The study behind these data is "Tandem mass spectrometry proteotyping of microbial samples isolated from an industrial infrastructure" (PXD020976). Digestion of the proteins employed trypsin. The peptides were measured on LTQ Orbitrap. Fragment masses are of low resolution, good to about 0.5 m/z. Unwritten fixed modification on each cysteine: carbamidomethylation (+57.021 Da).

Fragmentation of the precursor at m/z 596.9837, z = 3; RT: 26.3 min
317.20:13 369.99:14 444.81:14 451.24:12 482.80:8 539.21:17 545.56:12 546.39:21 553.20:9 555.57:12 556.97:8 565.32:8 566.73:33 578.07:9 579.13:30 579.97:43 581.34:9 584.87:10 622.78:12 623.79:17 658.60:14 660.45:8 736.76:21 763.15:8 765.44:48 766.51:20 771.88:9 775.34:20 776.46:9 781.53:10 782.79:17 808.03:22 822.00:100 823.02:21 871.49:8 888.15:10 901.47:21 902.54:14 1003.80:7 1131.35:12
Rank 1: VFDALNDIDQLEVGIK
Chance of being right: 99%
Mods: none
Monoisotopic mass: 1787.9305 Da
Precursor mass error: -0.7 ppm
Share of listed intensity explained: 57%
Backbone bonds with an ion: 10 of 15
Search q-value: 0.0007
Fragment annotation:
ion	m/z
y3	317.20
b8²⁺	444.81
y8²⁺	451.24
y5	545.56
b5	546.39
y10²⁺	565.32
b10²⁺	566.73
b11²⁺ or y11²⁺	622.78
y6	658.60
b6	660.45
b13²⁺	736.76
y14-H2O²⁺	763.15
b14²⁺	765.44
y14²⁺	771.88
b7	775.34
b7 isotope	776.46
b15²⁺	822.00
y8	901.47
y8 isotope	902.54
b10	1131.35